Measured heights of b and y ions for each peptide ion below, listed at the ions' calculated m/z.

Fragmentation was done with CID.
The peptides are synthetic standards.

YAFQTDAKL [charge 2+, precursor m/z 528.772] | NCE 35
235.108/49 [b(2)]|260.197/9 [y(2)]|331.234/20 [y(3)]|338.187/3 [y(6)++]|382.176/18 [b(3)]
411.721/43 [y(7)++]|446.261/15 [y(4)]|447.240/4 [y(8)++]|463.224/32 [b(8)++]|510.235/49 [b(4)]
547.309/36 [y(5)]|611.282/8 [b(5)]|675.367/34 [y(6)]|726.309/20 [b(6)]|797.346/22 [b(7)]
822.436/100 [y(7)]|893.473/14 [y(8)]|925.441/19 [b(8)]

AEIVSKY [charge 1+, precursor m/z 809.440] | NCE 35
310.176/27 [y(2)]|314.171/100 [b(3)]|397.208/73 [y(3)]|413.239/68 [b(4)]|496.277/41 [y(4)]
500.271/83 [b(5)]|609.361/86 [y(5)]|628.366/49 [b(6)]|738.403/1 [y(6)]

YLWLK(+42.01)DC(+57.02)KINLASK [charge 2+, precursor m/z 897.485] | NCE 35
277.155/5 [b(2)]|305.182/8 [y(3)]|418.266/16 [y(4)]|463.234/26 [b(3)]|532.309/24 [y(5)]
575.292/2 [b(8)++]|576.318/14 [b(4)]|609.829/10 [y(10)++]|645.393/17 [y(6)]|666.371/28 [y(11)++]
688.855/6 [b(10)++]|745.397/9 [b(11)++]|746.424/27 [b(5)]|759.411/100 [y(12)++]|773.488/11 [y(7)]
780.916/7 [b(12)++]|815.953/18 [y(13)++]|824.432/10 [b(13)++]|861.451/23 [b(6)]|933.519/61 [y(8)]
1021.481/8 [b(7)]|1048.546/81 [y(9)]|1149.576/8 [b(8)]|1218.651/80 [y(10)]|1262.660/29 [b(9)]
1331.735/44 [y(11)]|1376.703/15 [b(10)]|1489.787/22 [b(11)]|1517.814/12 [y(12)]|1560.824/26 [b(12)]
1630.899/1 [y(13)]|1647.856/6 [b(13)]

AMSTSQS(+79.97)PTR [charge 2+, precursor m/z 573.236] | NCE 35
175.119/22 [y(1)]|203.085/18 [b(2)]|276.167/3 [y(2)]|290.117/19 [b(3)]|373.219/48 [y(3)]
378.158/9 [y(6)++]|391.165/5 [b(4)]|428.682/8 [y(7)++]|472.198/92 [y(8)++]|478.197/11 [b(5)]
537.718/24 [y(9)++]|540.218/78 [y(4)]|606.255/11 [b(6)]|668.276/14 [y(5)]|755.308/63 [y(6)]
773.254/8 [b(7)]|856.356/34 [y(7)]|870.306/2 [b(8)]|943.388/100 [y(8)]|971.354/10 [b(9)]

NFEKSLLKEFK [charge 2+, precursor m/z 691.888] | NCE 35
262.119/4 [b(2)]|294.181/50 [y(2)]|303.648/4 [b(5)++]|360.190/2 [b(6)++]|389.247/4 [y(6)++]
391.161/4 [b(3)]|416.732/11 [b(7)++]|423.224/15 [y(3)]|432.763/9 [y(7)++]|496.811/7 [y(8)++]
519.256/50 [b(4)]|545.301/29 [b(9)++]|551.319/30 [y(4)]|561.332/6 [y(9)++]|606.288/15 [b(5)]
618.835/31 [b(10)++]|634.866/65 [y(10)++]|664.403/57 [y(5)]|719.372/100 [b(6)]|777.487/21 [y(6)]
832.456/32 [b(7)]|864.519/70 [y(7)]|960.551/15 [b(8)]|992.614/4 [y(8)]|1089.594/62 [b(9)]
1121.656/3 [y(9)]|1236.662/37 [b(10)]

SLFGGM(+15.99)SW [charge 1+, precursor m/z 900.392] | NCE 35
292.129/2 [y(2)]|439.165/7 [y(3)]|462.235/2 [b(5)]|496.186/13 [y(4)]|553.208/23 [y(5)]
609.270/26 [b(6)]|696.302/40 [b(7)]|700.276/100 [y(6)]|813.360/2 [y(7)]

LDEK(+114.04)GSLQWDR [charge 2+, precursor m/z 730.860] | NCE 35
229.118/2 [b(2)]|290.146/11 [y(2)]|358.161/4 [b(3)]|372.680/10 [b(6)++]|429.222/2 [b(7)++]
476.225/50 [y(3)]|552.283/18 [y(8)++]|586.291/3 [b(9)++]|600.299/34 [b(4)]|604.284/40 [y(4)]
616.805/21 [y(9)++]|657.320/11 [b(5)]|674.318/46 [y(10)++]|717.368/16 [y(5)]|744.352/5 [b(6)]
804.400/23 [y(6)]|857.436/16 [b(7)]|861.421/100 [y(7)]|985.495/19 [b(8)]|1103.559/10 [y(8)]
1171.574/8 [b(9)]|1232.602/2 [y(9)]|1286.601/8 [b(10)]

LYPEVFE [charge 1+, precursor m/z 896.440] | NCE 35
374.207/1 [b(3)]|394.197/4 [y(3)]|503.250/3 [b(4)]|523.240/2 [y(4)]|602.318/29 [b(5)]
620.293/100 [y(5)]|749.387/30 [b(6)]|783.356/1 [y(6)]

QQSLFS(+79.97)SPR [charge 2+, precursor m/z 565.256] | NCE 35
175.119/5 [y(1)]|257.124/8 [b(2)]|263.605/3 [y(4)++]|272.172/16 [y(2)]|337.139/3 [y(5)++]
344.156/3 [b(3)]|359.204/19 [y(3)]|393.681/5 [y(6)++]|437.197/16 [y(7)++]|457.241/12 [b(4)]
501.226/17 [y(8)++]|526.202/100 [y(4)]|604.309/12 [b(5)]|673.271/81 [y(5)]|771.307/3 [b(6)]
786.355/10 [y(6)]|858.339/1 [b(7)]|873.387/16 [y(7)]|955.392/4 [b(8)]|1001.445/6 [y(8)]

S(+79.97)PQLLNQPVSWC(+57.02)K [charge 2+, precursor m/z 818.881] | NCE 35
265.058/2 [b(2)]|307.143/15 [y(2)]|388.692/2 [y(6)++]|393.117/24 [b(3)]|452.721/2 [y(7)++]
493.223/18 [y(3)]|506.201/19 [b(4)]|509.742/2 [y(8)++]|566.284/2 [y(9)++]|580.255/68 [y(4)]
619.285/11 [b(5)]|622.826/3 [y(10)++]|679.323/3 [y(5)]|686.856/24 [y(11)++]|733.328/11 [b(6)]
735.382/13 [y(12)++]|776.376/100 [y(6)]|861.387/23 [b(7)]|904.435/22 [y(7)]|1018.477/66 [y(8)]
1057.508/12 [b(9)]|1131.562/71 [y(9)]|1144.540/3 [b(10)]|1244.646/38 [y(10)]|1330.619/6 [b(11)]
1490.650/2 [b(12)]

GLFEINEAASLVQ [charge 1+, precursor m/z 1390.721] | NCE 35
560.308/1 [b(5)]|674.351/3 [b(6)]|717.378/1 [y(7)]|803.393/4 [b(7)]|831.421/2 [y(8)]
874.430/6 [b(8)]|944.505/1 [y(9)]|945.468/17 [b(9)]|1032.500/14 [b(10)]|1145.584/40 [b(11)]
1244.652/100 [b(12)]|1333.700/2 [y(12)]